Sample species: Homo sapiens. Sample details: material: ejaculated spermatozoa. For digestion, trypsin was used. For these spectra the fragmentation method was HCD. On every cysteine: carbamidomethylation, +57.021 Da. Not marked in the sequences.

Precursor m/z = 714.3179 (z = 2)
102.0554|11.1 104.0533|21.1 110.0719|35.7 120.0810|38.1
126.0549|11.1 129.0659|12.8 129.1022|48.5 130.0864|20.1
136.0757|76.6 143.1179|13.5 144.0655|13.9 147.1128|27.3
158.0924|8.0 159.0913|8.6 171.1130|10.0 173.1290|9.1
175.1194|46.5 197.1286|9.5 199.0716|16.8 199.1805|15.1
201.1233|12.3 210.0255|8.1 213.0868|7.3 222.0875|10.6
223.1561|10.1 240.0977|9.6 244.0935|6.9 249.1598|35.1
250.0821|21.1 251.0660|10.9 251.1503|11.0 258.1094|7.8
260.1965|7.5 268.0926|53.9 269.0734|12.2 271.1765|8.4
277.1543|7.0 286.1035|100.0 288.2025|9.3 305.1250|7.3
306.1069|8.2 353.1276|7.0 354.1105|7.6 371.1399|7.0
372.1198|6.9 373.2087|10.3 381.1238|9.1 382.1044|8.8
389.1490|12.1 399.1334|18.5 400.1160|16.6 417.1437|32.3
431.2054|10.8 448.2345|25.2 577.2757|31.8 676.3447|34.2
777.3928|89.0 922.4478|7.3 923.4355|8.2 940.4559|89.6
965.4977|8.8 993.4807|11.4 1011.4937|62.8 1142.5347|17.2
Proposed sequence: (+42.01)-ENMAYTVECLR
Confidence: confident
Modifications: acetylation on the N-terminus; Chemical formula: C59H94N16O21S2; Theoretical neutral mass: 1426.6221 Da; From protein: Cytochrome b-c1 complex subunit 2, mitochondrial (UQCRC2, P22695); Taxon: Homo sapiens; Neutral mass: 1426.621 Da
Fragment matches:
102.0554|11.1 [immonium E] 104.0533|21.1 [immonium M] 110.0719|35.7 [?] 120.0810|38.1 [?]
126.0549|11.1 [?] 129.0659|12.8 [?] 129.1022|48.5 [?] 130.0864|20.1 [?]
136.0757|76.6 [immonium Y] 143.1179|13.5 [?] 144.0655|13.9 [a1] 147.1128|27.3 [?]
158.0924|8.0 [y1-NH3] 159.0913|8.6 [?] 171.1130|10.0 [?] 173.1290|9.1 [internal TV-CO]
175.1194|46.5 [y1] 197.1286|9.5 [?] 199.0716|16.8 [?] 199.1805|15.1 [?]
201.1233|12.3 [internal TV] 210.0255|8.1 [?] 213.0868|7.3 [?] 222.0875|10.6 [?]
223.1561|10.1 [?] 240.0977|9.6 [?] 244.0935|6.9 [?] 249.1598|35.1 [?]
250.0821|21.1 [?] 251.0660|10.9 [?] 251.1503|11.0 [?] 258.1094|7.8 [a2]
260.1965|7.5 [?] 268.0926|53.9 [b2-H2O] 269.0734|12.2 [b2-NH3] 271.1765|8.4 [y2-NH3]
277.1543|7.0 [?] 286.1035|100.0 [b2] 288.2025|9.3 [y2] 305.1250|7.3 [?]
306.1069|8.2 [?] 353.1276|7.0 [?] 354.1105|7.6 [?] 371.1399|7.0 [?]
372.1198|6.9 [?] 373.2087|10.3 [?] 381.1238|9.1 [?] 382.1044|8.8 [?]
389.1490|12.1 [a3] 399.1334|18.5 [b3-H2O] 400.1160|16.6 [b3-NH3] 417.1437|32.3 [b3]
431.2054|10.8 [y3-NH3] 448.2345|25.2 [y3] 577.2757|31.8 [y4] 676.3447|34.2 [y5]
777.3928|89.0 [y6] 922.4478|7.3 [y7-H2O] 923.4355|8.2 [y7-NH3] 940.4559|89.6 [y7]
965.4977|8.8 [?] 993.4807|11.4 [y8-H2O] 1011.4937|62.8 [y8] 1142.5347|17.2 [y9]